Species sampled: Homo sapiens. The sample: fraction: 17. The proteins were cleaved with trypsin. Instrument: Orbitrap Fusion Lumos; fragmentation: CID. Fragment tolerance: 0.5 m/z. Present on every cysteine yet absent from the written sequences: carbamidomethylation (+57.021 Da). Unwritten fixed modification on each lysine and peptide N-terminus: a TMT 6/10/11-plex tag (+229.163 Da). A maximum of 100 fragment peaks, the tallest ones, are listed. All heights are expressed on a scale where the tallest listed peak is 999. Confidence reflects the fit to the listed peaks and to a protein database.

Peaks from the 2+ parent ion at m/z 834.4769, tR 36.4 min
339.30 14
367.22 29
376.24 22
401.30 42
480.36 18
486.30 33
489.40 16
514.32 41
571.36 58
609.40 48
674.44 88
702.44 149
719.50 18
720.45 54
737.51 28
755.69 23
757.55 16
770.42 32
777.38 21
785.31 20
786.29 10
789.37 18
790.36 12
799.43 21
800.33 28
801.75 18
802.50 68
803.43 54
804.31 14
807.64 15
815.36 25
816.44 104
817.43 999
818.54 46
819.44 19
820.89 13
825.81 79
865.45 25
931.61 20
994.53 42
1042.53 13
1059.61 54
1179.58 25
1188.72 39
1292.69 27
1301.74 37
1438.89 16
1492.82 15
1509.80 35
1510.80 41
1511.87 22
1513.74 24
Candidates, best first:
1) HLEQQEGQLK: near certain
Mods: only the fixed ones
Intensity explained: 20%
Source protein: Involucrin (IVL, P07476)
Organism: Homo sapiens
Residues the ladder does not order: G7-Q8
Ion assignments: b1 (367.22); y1 (376.24); b2 (480.36); y2 (489.40); b3 (609.40); y4 (674.44); b4-NH3 (720.45); b4 (737.51); b5 (865.45); b6 (994.53); y7 (1059.61); b8 (1179.58); y8 (1188.72); b9 (1292.69); y9 (1301.74)